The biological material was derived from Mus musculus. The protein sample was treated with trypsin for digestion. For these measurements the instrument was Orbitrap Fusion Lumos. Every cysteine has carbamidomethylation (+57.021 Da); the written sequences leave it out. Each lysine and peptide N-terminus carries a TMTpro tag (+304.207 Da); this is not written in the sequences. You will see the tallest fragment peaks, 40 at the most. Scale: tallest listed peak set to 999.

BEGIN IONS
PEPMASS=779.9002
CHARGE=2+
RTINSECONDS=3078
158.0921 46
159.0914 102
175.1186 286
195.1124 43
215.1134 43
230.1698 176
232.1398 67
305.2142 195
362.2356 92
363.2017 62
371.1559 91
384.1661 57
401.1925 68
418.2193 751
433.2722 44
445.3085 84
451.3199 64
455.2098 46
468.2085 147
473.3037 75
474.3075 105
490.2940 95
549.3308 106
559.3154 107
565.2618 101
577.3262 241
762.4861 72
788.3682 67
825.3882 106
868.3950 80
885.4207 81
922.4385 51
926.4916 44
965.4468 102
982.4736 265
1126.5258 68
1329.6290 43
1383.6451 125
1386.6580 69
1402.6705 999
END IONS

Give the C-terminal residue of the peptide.
Arginine [R].

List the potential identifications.
GAGSPPPASDWGR, 0.99

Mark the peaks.
158.0921 -> y1-NH3, 159.0914 -> imm(W), 175.1186 -> y1, 195.1124 -> int. PP, 215.1134 -> y2-NH3, 232.1398 -> y2, 305.2142 -> whole tag, 362.2356 -> b1, 363.2017 -> int. PPPA, 371.1559 -> int. PASD, 401.1925 -> y3-NH3, 418.2193 -> y3, 433.2722 -> b2, 468.2085 -> int. PPASD, 490.2940 -> b3, 549.3308 -> a4, 559.3154 -> b4-H2O, 565.2618 -> int. PPPASD, 577.3262 -> b4, 788.3682 -> y7, 868.3950 -> y8-NH3, 885.4207 -> y8, 965.4468 -> y9-NH3, 982.4736 -> y9, 1126.5258 -> y11

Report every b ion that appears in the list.
b1, b2, b3 and b4.

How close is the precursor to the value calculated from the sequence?
The deviation from the calculated m/z of 779.9003 is -0.1 ppm.

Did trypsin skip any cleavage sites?
No missed sites.